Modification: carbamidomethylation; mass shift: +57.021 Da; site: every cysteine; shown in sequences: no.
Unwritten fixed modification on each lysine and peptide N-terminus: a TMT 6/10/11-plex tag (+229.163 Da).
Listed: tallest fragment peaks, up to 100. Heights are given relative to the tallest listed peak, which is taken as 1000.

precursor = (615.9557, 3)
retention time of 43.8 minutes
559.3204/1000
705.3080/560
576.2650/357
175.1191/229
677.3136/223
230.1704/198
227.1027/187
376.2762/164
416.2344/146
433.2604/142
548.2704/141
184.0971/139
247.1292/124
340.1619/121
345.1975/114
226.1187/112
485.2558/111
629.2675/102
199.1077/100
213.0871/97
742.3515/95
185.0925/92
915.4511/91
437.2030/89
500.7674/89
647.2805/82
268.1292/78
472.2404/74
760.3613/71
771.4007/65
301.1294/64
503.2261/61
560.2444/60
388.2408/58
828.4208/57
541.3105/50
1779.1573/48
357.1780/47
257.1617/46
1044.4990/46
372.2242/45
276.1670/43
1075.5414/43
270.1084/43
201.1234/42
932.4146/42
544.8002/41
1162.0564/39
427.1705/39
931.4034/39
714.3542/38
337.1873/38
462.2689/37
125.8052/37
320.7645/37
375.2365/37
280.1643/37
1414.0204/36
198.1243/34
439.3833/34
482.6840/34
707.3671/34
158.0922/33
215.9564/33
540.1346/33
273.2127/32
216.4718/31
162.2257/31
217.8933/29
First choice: DACEPESGPDPSTVR
Estimated confidence: near certain, 99%
Molecular formula: C72[13C]4H121N20[15N]O30S; Monoisotopic mass: 1844.8413 Da; Matched intensity: 61%; Bond coverage: 12 of 14; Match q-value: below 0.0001; Protein: Protein bassoon (Bsn, O88737); Residues: 2572-2586; Protein's organism: Mus musculus
Marked peaks:
y1-NH3 158.0922
y1 175.1191
internal PS 185.0925
internal EP-CO 199.1077
internal TV 201.1234
internal PD 213.0871
internal EP 227.1027
cleaved tag 230.1704
y2-NH3 257.1617
internal GPD 270.1084
y5(2+) 280.1643
b1 345.1975
y3 375.2365
a2 388.2408
b2 416.2344
y4 462.2689
y5-H2O 541.3105
a3 548.2704
y5 559.3204
b3 576.2650
a4 677.3136
b4 705.3080
y7 771.4007
y8 828.4208
y9 915.4511
b6 931.4034
b6+i 932.4146
y10 1044.4990

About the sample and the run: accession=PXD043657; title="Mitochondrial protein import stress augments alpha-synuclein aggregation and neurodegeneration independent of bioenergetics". The biological source of the sample is Mus musculus. Sample details: material: spinal cord, Triton X-100 insoluble fraction; extract: 0.5% Triton X-100 insoluble fraction. For digestion, trypsin was used. Tandem mass spectra were obtained on Orbitrap Fusion Lumos.